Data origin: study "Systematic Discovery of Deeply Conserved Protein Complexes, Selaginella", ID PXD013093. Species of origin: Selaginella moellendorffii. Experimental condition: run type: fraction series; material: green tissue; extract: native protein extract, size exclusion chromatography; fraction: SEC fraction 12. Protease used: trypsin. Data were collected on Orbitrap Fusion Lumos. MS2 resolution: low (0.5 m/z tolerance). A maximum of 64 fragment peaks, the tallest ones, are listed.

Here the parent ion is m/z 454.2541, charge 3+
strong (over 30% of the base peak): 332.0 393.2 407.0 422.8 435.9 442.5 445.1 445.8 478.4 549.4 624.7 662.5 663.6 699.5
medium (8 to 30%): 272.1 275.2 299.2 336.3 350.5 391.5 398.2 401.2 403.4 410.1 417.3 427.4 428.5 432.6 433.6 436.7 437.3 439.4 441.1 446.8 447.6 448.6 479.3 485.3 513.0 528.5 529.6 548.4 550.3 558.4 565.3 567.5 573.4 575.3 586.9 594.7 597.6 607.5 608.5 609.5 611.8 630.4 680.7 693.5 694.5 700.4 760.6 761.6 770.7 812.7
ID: IGKDEGVLALW[Dioxidation]K (probable)
Modified residues: dioxidation on W11; Molecular formula: C62H101N15O19; Explained intensity: 41%; Measured neutral mass: 1359.740 Da
Labelled peaks:
- y4, 549.4
- b7, 699.5
- y5^2+, 332.0
- b9^2+, 442.5
- y3, 478.4
- y11^2+, 624.7
- y5, 662.5
- b8^2+, 407.0
- y4 isotope, 550.3
- b7^2+, 350.5
- b7 isotope, 700.4
- prec-18^3+, 448.6
- y3 isotope, 479.3
- y7^2+, 410.1
- b8, 812.7
- b3, 299.2